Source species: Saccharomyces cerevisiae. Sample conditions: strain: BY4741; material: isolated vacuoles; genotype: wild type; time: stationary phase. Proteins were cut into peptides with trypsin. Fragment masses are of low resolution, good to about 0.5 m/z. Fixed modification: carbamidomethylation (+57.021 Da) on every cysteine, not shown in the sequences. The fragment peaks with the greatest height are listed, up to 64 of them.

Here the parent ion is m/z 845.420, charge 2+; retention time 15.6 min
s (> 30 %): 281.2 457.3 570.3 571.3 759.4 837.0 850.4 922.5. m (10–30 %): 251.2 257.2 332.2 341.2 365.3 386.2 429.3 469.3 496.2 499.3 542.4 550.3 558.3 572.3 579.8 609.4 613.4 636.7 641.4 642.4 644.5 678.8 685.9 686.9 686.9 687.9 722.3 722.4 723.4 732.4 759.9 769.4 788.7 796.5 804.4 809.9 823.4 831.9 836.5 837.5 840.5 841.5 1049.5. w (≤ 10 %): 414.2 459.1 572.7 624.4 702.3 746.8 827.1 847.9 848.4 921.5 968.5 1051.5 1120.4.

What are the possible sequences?
ATFHLAQAQDFEGVR - 99%

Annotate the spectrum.
y_2-NH3 257.2
a_4 429.3
b_4 457.3
a_5 542.4
b_5 570.3
a_6 613.4
b_6 641.4
y_12 2+ 685.9
y_6 722.4
y_6 iso1 723.4
y_13 2+ 759.4
b_7 769.4
y_14 2+ 809.9
b_8-NH3 823.4
precursor-H2O 2+ 836.5
b_8 840.5
y_7 850.4
y_8 921.5
b_9 968.5
y_9 1049.5
y_10 1120.4

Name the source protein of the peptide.
V-type proton ATPase subunit d (VMA6, P32366), residues 252 to 266.

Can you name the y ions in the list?
y6, y7, y8, y9, y10, y12, y13 and y14.